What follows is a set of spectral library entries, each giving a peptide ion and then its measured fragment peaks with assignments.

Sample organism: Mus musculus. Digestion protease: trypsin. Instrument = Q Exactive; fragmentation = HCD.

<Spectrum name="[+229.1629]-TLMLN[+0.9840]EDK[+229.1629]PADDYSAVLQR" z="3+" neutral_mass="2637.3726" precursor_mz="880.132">
<mz_array>1242.138 1234.608 1063.034 1047.523 1000.480 976.484 951.489 918.972 918.470 901.965 844.453 836.463 803.453 796.937 796.436 756.409 702.894 688.426 641.382 602.335 575.343 547.348 444.302 426.292 416.307 416.263 399.235 399.150 331.218 303.223 287.192 286.151 230.170 188.160 186.153 176.160 175.119 173.150 158.092 136.076</mz_array>
<intensity_array>62 191 61 238 61 77 278 171 112 100 85 460 424 412 376 92 118 221 100 59 497 79 448 67 90 59 61 64 383 144 99 92 999 82 59 107 345 62 76 60</intensity_array>
<assignment>"" "y11" "" "b7" "" "" "y8" "y14^2 isotope" "y14^2" "b12^2" "b11^2" "y7" "b5" "y12^2 isotope" "y12^2" "" "b8^2" "b4" "DK[+229.1629]PA internal" "EDK[+229.1629] internal" "b3" "a3" "b2" "b2-H2O" "a2" "y3" "y3-NH3" "PADD internal" "b1" "a1" "" "y2-NH3" "whole tag" "" "" "" "y1" "" "y1-NH3" "immonium Y"</assignment>
</Spectrum>
Confidence: very high